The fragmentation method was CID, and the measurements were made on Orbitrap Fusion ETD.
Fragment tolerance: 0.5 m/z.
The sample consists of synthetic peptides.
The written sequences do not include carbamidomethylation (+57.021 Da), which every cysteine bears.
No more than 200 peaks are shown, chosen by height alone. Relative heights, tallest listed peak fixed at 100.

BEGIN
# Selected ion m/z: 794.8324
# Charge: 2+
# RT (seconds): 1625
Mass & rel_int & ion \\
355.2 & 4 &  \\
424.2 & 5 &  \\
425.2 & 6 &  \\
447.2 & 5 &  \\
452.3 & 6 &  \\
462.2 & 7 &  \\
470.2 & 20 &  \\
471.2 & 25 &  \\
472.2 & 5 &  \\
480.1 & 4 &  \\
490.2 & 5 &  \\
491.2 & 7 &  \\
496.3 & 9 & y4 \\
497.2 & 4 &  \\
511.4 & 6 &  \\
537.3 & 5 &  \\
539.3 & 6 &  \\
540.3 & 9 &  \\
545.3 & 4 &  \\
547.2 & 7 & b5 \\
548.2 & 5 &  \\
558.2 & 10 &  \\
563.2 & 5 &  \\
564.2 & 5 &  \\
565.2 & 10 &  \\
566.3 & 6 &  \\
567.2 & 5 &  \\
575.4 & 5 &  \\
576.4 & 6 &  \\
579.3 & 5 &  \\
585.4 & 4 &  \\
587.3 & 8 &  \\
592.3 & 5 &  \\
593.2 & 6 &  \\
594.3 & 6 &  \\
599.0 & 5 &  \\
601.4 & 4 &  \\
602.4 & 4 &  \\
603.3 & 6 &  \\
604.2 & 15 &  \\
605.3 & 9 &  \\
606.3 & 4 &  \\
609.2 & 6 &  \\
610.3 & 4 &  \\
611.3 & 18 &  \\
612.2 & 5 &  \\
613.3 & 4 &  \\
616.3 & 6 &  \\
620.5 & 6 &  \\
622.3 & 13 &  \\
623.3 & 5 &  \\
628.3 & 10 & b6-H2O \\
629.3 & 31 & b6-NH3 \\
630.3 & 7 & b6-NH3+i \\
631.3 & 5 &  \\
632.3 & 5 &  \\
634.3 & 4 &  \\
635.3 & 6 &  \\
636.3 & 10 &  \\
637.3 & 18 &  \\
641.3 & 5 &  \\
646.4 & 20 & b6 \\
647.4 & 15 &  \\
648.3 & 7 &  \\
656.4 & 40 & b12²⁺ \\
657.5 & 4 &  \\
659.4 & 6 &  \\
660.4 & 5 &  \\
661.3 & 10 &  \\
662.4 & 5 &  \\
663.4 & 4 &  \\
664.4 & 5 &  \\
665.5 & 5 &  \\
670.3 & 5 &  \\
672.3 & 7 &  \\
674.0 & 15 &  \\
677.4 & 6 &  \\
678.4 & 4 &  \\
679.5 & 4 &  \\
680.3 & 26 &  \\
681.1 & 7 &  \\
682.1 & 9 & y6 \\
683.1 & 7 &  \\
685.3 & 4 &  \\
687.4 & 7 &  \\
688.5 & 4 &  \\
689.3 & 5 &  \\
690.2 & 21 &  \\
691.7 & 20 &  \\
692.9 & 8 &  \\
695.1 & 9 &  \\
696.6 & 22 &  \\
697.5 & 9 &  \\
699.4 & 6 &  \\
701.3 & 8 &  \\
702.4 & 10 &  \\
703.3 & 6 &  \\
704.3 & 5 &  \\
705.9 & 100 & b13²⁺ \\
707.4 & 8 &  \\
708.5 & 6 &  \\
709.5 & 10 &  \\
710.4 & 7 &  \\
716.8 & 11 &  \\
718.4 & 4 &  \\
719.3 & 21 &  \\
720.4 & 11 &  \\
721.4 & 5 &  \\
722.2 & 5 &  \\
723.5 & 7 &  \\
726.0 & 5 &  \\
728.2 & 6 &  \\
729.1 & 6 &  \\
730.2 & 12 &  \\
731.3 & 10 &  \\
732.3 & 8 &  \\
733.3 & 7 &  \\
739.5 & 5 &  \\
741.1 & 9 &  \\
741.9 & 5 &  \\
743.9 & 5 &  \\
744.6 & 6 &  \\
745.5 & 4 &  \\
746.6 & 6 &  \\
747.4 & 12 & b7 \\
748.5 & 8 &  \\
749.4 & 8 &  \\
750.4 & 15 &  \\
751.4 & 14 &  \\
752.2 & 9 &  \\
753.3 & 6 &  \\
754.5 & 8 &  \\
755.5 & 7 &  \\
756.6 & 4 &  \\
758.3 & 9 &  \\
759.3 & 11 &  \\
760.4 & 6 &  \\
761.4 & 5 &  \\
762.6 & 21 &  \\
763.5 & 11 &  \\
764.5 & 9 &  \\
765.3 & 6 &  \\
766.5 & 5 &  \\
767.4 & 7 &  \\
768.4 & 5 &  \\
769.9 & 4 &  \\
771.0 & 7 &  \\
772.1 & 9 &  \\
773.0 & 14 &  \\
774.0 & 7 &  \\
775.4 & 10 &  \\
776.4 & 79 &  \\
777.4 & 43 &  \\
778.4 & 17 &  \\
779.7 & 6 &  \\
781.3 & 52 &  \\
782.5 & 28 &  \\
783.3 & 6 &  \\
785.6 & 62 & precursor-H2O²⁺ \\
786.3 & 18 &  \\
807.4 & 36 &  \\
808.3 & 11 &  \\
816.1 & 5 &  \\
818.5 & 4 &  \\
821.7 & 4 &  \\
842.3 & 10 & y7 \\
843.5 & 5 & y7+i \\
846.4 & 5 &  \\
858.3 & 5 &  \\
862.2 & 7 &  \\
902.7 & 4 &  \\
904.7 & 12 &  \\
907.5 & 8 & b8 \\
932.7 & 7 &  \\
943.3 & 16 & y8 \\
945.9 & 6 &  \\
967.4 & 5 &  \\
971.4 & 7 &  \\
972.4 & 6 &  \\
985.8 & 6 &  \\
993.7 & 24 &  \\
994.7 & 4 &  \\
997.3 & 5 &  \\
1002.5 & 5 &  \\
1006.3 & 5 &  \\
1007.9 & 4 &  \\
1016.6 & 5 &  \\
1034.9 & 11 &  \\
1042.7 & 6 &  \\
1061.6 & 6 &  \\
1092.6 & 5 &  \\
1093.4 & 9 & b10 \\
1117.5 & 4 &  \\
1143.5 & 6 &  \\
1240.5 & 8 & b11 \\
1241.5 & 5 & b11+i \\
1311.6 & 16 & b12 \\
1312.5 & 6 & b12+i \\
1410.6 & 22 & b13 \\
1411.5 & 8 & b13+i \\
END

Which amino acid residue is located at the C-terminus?
Cysteine, written C.

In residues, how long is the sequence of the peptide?
Its length is 14 residues.

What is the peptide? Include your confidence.
- RFGADVTCGEM[Oxidation]AVC: 0.99

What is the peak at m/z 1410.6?
At m/z 1410.6 the ion is b13, which denotes the first 13 residues (RFGADVTCGEMAV), charge 1+.

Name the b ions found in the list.
b5, b6, b7, b8, b10, b11, b12 and b13.

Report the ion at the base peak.
For m/z 705.9, the assignment is b13²⁺: the first 13 residues (RFGADVTCGEMAV), charge 2+.